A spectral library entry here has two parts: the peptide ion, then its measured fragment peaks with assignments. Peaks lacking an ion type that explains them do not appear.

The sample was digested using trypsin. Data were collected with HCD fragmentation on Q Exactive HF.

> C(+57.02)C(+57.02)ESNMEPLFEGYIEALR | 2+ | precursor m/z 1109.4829
[
  1307.69 <10000> y11
  1436.74 <2933> y12
  1567.78 <1327> y13
  821.45 <1318> y7
  950.49 <1151> y8
  450.11 <985> b3
  1768.84 <900> y15
  911.27 <898> b7
  1681.79 <781> y14
  321.07 <757> b2
  782.22 <632> b6
  1897.89 <592> y16
  765.19 <592> b6-NH3
  488.28 <550> y4
  634.16 <540> b5-NH3
  601.36 <519> y5
  894.24 <487> b7-NH3
  537.14 <477> b4
  1210.62 <367> y10
  1100.46 <367> parent-H2O++
  359.24 <344> y3
  175.12 <339> y1
  651.18 <298> b5
]
Reliability: high

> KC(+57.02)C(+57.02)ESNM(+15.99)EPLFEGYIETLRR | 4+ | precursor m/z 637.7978
[
  747.41 <10000> y12++
  642.34 <2942> y10++
  463.66 <1164> b7++
  699.39 <1122> y11++ isotope
  175.12 <1098> y1
  779.27 <1091> b6
  504.28 <965> y8++
  698.88 <869> y11++
  811.93 <803> y13++
  568.81 <533> y9++
  1055.37 <508> b8
  762.25 <504> b6-NH3
  802.92 <484> y13-H2O++
  665.24 <469> b5
  926.31 <393> b7
  578.20 <362> b4
  454.66 <311> b7-H2O++
  545.34 <302> y4
  498.61 <301> y12+++
  519.66 <299> b8-NH3++
]
Reliability: high